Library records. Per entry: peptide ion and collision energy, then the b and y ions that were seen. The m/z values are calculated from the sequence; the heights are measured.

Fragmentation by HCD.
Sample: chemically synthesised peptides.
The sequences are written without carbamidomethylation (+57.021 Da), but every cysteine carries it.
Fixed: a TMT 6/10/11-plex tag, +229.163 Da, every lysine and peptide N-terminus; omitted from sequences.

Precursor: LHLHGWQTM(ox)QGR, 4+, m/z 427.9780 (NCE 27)
x 175.119, I 110, ann y1; x 180.603, I 10, ann y3^2+
x 232.140, I 340, ann y2; x 240.660, I 50, ann b2^2+
x 254.121, I 70, ann y4^2+; x 297.202, I 10, ann b3^2+
x 304.645, I 100, ann y5^2+; x 325.190, I 150, ann b6^3+
x 343.254, I 60, ann b1; x 360.199, I 999, ann y3
x 365.732, I 220, ann b4^2+; x 367.877, I 90, ann b7^3+
x 394.242, I 380, ann b5^2+; x 401.559, I 60, ann b8^3+
x 450.571, I 20, ann b9^3+; x 480.313, I 320, ann b2
x 487.282, I 380, ann b6^2+; x 507.234, I 300, ann y4
x 551.311, I 589, ann b7^2+; x 593.397, I 170, ann b3
x 601.835, I 110, ann b8^2+; x 608.282, I 180, ann y5
x 675.353, I 20, ann b9^2+; x 730.456, I 80, ann b4
x 787.478, I 20, ann b5

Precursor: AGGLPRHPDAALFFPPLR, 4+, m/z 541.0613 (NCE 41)
x 120.081, I 999, ann imm(F); x 175.119, I 180, ann y1
x 193.132, I 10, ann y3^2+; x 241.658, I 150, ann y4^2+
x 288.203, I 30, ann y2; x 301.207, I 40, ann b1
x 358.229, I 10, ann b2; x 377.547, I 270, ann b9^3+
x 385.256, I 290, ann y3; x 391.248, I 120, ann b6^2+
x 401.226, I 80, ann b10^3+; x 415.250, I 70, ann b3
x 424.905, I 30, ann b11^3+; x 459.777, I 160, ann b7^2+
x 482.309, I 709, ann y4; x 528.334, I 80, ann b4
x 565.817, I 589, ann b9^2+; x 601.336, I 370, ann b10^2+
x 629.377, I 240, ann y5; x 636.854, I 649, ann b11^2+
x 693.396, I 240, ann b12^2+; x 766.930, I 40, ann b13^2+
x 776.445, I 130, ann y6; x 781.488, I 30, ann b6
x 889.529, I 20, ann y7; x 1201.664, I 10, ann b10

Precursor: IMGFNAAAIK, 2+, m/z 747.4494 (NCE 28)
x 343.254, I 909, ann b1; x 376.276, I 999, ann y1
x 474.295, I 539, ann b2; x 489.360, I 410, ann y2
x 531.316, I 340, ann b3; x 560.397, I 470, ann y3
x 631.434, I 400, ann y4; x 678.385, I 290, ann b4
x 702.471, I 340, ann y5; x 792.428, I 410, ann b5
x 816.514, I 320, ann y6; x 863.465, I 360, ann b6
x 934.502, I 470, ann b7; x 963.582, I 140, ann y7
x 1005.539, I 629, ann b8; x 1020.604, I 509, ann y8
x 1118.623, I 430, ann b9; x 1151.644, I 879, ann y9

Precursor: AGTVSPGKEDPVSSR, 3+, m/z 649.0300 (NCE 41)
x 175.119, I 130, ann y1; x 262.151, I 30, ann y2
x 301.207, I 70, ann b1; x 349.183, I 30, ann y3
x 358.229, I 50, ann b2; x 459.276, I 150, ann b3
x 545.304, I 999, ann y5; x 558.345, I 130, ann b4
x 578.858, I 30, ann b8^2+; x 643.379, I 50, ann b9^2+
x 645.377, I 140, ann b5; x 650.857, I 30, ann y10^2+
x 660.331, I 30, ann y6; x 694.373, I 20, ann y11^2+
x 700.893, I 310, ann b10^2+; x 749.419, I 10, ann b11^2+
x 789.374, I 10, ann y7; x 798.953, I 10, ann b12^2+
x 799.451, I 20, ann b7; x 822.941, I 10, ann y14^2+
x 885.986, I 30, ann b14^2+; x 1300.706, I 20, ann y10
x 1387.738, I 10, ann y11

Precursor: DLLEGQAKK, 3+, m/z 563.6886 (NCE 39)
x 345.197, I 999, ann b1; x 367.270, I 30, ann y2^2+
x 376.276, I 190, ann y1; x 402.789, I 40, ann y3^2+
x 458.281, I 80, ann b2; x 466.818, I 20, ann y4^2+
x 495.329, I 170, ann y5^2+; x 559.850, I 90, ann y6^2+
x 571.365, I 60, ann b3; x 616.392, I 90, ann y7^2+
x 657.395, I 30, ann b8^2+; x 672.934, I 480, ann y8^2+
x 700.408, I 50, ann b4; x 733.534, I 20, ann y2
x 804.571, I 20, ann y3; x 885.488, I 20, ann b6
x 956.525, I 10, ann b7; x 989.651, I 20, ann y5
x 1118.693, I 20, ann y6; x 1231.777, I 10, ann y7

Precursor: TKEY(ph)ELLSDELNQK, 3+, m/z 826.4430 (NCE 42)
x 331.218, I 100, ann b1; x 344.742, I 50, ann b2^2+
x 376.276, I 999, ann y1; x 409.263, I 190, ann b3^2+
x 504.334, I 220, ann y2; x 530.778, I 110, ann b4^2+
x 595.299, I 450, ann b5^2+; x 618.377, I 300, ann y3
x 651.841, I 240, ann b6^2+; x 688.476, I 30, ann b2
x 708.383, I 80, ann b7^2+; x 709.390, I 10, ann y10^2+
x 731.461, I 120, ann y4; x 809.412, I 160, ann b9^2+
x 817.518, I 30, ann b3; x 860.504, I 80, ann y5
x 873.934, I 40, ann b10^2+; x 975.531, I 40, ann y6
x 1062.563, I 100, ann y7; x 1175.647, I 40, ann y8
x 1189.591, I 40, ann b5; x 1288.731, I 20, ann y9
x 1302.675, I 20, ann b6

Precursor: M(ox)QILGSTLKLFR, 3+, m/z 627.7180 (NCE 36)
x 175.119, I 999, ann y1; x 322.187, I 115, ann y2
x 377.206, I 154, ann b1; x 396.768, I 38, ann y4^2+
x 435.271, I 115, ann y3; x 453.310, I 115, ann y5^2+
x 503.834, I 77, ann y6^2+; x 505.264, I 230, ann b2
x 547.350, I 77, ann y7^2+; x 575.861, I 230, ann y8^2+
x 618.348, I 192, ann b3; x 632.403, I 269, ann y9^2+
x 688.945, I 230, ann y10^2+; x 723.941, I 192, ann b9^2+
x 731.432, I 77, ann b4; x 752.974, I 538, ann y11^2+
x 780.483, I 230, ann b10^2+; x 792.529, I 77, ann y4
x 854.018, I 154, ann b11^2+; x 905.613, I 77, ann y5
x 1006.661, I 77, ann y6; x 1093.693, I 77, ann y7
x 1150.715, I 461, ann y8; x 1263.799, I 230, ann y9
x 1376.883, I 77, ann y10

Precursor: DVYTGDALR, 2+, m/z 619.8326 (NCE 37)
x 175.119, I 999, ann y1; x 288.203, I 40, ann y2
x 345.197, I 440, ann b1; x 359.240, I 689, ann y3
x 444.266, I 210, ann b2; x 531.289, I 90, ann y5
x 607.329, I 250, ann b3; x 632.336, I 70, ann y6
x 708.377, I 90, ann b4; x 765.398, I 50, ann b5
x 795.400, I 170, ann y7; x 880.425, I 869, ann b6
x 894.468, I 410, ann y8; x 951.462, I 310, ann b7
x 1064.546, I 220, ann b8

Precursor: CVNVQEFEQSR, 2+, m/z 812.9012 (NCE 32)
x 175.119, I 375, ann y1; x 390.201, I 999, ann b1
x 489.269, I 250, ann b2; x 603.312, I 500, ann b3
x 666.321, I 375, ann y5; x 702.381, I 375, ann b4
x 795.363, I 125, ann y6; x 830.439, I 250, ann b5
x 923.422, I 125, ann y7; x 959.482, I 375, ann b6
x 1136.533, I 250, ann y9; x 1235.601, I 250, ann y10

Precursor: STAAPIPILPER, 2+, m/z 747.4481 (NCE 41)
x 175.119, I 519, ann y1; x 304.162, I 20, ann y2
x 317.202, I 250, ann b1; x 362.721, I 10, ann y6^2+
x 401.214, I 320, ann y3; x 418.250, I 340, ann b2
x 489.287, I 619, ann b3; x 514.298, I 120, ann y4
x 560.324, I 999, ann b4; x 627.382, I 70, ann y5
x 657.377, I 180, ann b5; x 724.435, I 320, ann y6
x 770.461, I 629, ann b6; x 837.519, I 30, ann y7
x 867.514, I 30, ann b7; x 934.572, I 340, ann y8
x 980.598, I 70, ann b8; x 1005.609, I 130, ann y9
x 1076.646, I 120, ann y10; x 1093.682, I 10, ann b9
x 1177.694, I 100, ann y11